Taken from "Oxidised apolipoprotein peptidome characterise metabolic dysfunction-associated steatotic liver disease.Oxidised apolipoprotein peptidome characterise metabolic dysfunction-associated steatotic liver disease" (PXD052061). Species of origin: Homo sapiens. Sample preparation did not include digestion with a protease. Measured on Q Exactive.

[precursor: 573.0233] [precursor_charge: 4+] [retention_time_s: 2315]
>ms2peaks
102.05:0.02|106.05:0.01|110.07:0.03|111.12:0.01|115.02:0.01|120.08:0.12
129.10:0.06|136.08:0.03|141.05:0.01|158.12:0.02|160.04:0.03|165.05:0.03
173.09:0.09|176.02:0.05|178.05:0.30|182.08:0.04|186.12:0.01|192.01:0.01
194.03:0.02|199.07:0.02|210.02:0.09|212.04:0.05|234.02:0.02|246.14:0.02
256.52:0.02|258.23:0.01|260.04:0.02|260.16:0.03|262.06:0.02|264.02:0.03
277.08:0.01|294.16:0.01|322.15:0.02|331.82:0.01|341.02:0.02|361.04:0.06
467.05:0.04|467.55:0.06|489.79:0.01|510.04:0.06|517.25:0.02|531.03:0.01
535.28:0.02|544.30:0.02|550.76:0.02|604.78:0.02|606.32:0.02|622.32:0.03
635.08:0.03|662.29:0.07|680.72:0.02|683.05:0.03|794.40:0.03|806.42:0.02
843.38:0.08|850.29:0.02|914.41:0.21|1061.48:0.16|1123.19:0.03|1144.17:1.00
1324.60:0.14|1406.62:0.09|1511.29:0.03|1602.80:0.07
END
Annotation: 173.09 = y2+; 606.32 = y6+; 794.40 = y8+; 294.16 = b2+; 322.15 = b5++; 843.38 = b7+; 914.41 = b8+; 1061.48 = b9+; 604.78 = b10++; 662.29 = b11++; 1406.62 = b12-H2O+; 102.05 = Imm-E; 110.07 = Imm-H; 120.08 = Imm-F
Possible identities:
1. HRHPDEAAFFDTASTGKTFPG (0.99)
PTMs: none; Molecular formula: C102H145N29O32; Source protein: Fibrinogen alpha chain (FGA, P02671); Protein positions: 511-531